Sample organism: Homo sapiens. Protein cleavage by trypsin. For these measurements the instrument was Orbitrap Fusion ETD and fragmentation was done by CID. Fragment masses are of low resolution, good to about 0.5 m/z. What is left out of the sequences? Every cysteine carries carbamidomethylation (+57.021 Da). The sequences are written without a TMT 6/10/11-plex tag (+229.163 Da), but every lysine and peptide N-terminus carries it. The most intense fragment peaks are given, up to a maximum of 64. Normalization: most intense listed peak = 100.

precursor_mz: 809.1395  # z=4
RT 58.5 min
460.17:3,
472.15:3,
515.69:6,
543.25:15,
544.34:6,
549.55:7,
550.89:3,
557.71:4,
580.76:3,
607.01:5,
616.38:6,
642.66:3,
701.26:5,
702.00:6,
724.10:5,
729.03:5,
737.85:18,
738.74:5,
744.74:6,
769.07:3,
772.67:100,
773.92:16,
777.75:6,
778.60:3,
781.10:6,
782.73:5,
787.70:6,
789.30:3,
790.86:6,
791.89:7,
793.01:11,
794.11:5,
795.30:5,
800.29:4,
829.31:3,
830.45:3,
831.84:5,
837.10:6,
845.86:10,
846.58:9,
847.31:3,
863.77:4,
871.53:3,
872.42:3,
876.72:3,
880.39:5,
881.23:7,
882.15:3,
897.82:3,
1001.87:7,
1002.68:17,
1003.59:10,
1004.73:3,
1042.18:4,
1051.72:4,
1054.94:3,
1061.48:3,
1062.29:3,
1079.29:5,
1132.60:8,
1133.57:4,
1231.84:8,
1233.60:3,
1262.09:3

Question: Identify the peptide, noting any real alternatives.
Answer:
* EALPM[Oxidation]DTEVY[Phospho]ESPYADPEEIRPK (0.95)

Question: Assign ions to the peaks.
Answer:
* 543.25 = b3+
* 544.34 = b3+ isotope
* 737.85 = b10++
* 772.67 = y11++
* 845.86 = b12++
* 1051.72 = y15++
* 1132.60 = b8+
* 1133.57 = b8+ isotope
* 1231.84 = b9+

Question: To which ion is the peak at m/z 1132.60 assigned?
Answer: The ion at m/z 1132.60 is b8+, corresponding to the first 8 residues (EALPMDTE), charge 1+.

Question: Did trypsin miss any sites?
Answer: No, none.

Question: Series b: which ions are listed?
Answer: b3, b8, b9, b10 and b12.